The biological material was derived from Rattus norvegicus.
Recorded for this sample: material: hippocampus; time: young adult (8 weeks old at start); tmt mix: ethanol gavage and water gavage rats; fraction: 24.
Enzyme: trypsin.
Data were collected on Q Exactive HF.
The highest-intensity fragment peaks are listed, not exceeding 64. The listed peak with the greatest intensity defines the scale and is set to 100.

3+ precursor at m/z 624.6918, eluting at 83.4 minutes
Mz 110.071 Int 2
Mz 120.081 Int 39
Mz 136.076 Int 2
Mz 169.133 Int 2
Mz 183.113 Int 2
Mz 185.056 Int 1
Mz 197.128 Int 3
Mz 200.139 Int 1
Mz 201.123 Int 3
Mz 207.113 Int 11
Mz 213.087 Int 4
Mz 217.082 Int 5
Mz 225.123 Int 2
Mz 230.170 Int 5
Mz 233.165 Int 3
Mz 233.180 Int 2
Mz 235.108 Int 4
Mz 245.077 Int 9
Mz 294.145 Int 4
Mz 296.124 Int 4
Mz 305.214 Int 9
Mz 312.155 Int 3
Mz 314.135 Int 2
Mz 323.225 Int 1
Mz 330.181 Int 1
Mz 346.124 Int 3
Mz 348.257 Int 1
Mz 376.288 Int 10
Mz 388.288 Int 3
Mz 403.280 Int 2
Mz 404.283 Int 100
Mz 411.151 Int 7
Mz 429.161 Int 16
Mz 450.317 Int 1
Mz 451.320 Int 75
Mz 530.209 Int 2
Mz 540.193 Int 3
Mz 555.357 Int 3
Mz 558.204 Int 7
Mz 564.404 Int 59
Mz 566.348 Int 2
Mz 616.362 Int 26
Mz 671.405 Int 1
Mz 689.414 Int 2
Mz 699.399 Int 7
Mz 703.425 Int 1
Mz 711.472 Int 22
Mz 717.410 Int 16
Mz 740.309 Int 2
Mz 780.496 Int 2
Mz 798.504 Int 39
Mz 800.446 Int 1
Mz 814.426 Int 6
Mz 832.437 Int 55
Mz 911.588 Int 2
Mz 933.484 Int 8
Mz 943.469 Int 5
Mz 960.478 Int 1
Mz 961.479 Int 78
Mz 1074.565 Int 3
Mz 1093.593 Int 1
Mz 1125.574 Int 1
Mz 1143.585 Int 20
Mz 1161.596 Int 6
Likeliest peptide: (tmtpro)-VPDTDEISFLK(tmtpro) 0.99
Modifications: a TMTpro tag on the N-terminus and a TMTpro tag on K11
Theoretical neutral mass: 1871.0537 Da
Mass error: -0.1 ppm
Matched intensity: 91%
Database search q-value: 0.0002
From protein: Ras GTPase-activating protein 1 (Rasa1, P50904)
Location: 284-294
Identified fragments: 404.28: b1+ | 961.48: b6+ | 451.32: y1+ | 564.40: y2+ | 832.44: b5+ | 798.50: y4+ | 120.08: imm(F) | 616.36: b3+ | 711.47: y3+ | 1143.59: b8-H2O+ | 717.41: b4+ | 429.16: PDTD internal | 207.11: SF-CO internal | 376.29: a1+ | 245.08: DE internal | 305.21: tag ion | 933.48: a6+ | 558.20: PDTDE internal | 699.40: b4-H2O+ | 814.43: b5-H2O+ | 1161.60: b8+ | 943.47: b6-H2O+ | 217.08: DT internal | 296.12: PDT-H2O internal | 213.09: PD internal | 235.11: SF internal | 1074.57: b7+ | 346.12: TDE internal | 201.12: IS internal | 911.59: y5+ | 183.11: IS-H2O internal | 780.50: y4-H2O+ | 314.14: PDT internal | 689.41: a4+